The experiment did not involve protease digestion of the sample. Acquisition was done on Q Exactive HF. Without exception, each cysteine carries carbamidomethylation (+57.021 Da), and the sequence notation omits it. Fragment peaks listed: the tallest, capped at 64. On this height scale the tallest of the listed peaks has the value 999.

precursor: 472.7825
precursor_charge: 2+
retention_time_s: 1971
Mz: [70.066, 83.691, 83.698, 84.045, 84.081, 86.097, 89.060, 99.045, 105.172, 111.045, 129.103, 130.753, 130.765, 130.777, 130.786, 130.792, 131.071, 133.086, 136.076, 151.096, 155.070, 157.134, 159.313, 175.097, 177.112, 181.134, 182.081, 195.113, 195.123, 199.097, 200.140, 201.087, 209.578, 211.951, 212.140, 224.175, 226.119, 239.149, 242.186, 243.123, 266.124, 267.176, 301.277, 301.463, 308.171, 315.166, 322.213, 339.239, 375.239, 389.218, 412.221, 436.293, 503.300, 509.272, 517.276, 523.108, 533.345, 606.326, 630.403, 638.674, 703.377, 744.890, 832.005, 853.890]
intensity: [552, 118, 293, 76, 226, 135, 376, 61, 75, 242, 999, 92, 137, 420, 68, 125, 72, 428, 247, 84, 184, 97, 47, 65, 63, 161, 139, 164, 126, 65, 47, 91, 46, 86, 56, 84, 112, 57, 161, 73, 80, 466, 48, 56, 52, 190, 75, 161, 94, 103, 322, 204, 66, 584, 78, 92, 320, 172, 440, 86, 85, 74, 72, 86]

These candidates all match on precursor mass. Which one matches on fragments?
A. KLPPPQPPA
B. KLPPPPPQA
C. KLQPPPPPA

The answer is B. Ion types: b and y; matched: 9 for A, 11 for B and 2 for C.

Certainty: 99%
Peak annotations:
imm(P)	70.066
imm(Q-NH3)	84.045
imm(K-NH3)	84.081
imm(L/I)	86.097
y2-NH3	201.087
b2-H2O	224.175
b2	242.186
b5²⁺	267.176
y3	315.166
b3-NH3	322.213
b3	339.239
int PPPP	389.218
y4	412.221
b4	436.293
y5	509.272
int PPPPQ	517.276
b5	533.345
y6	606.326
b6	630.403
y7	703.377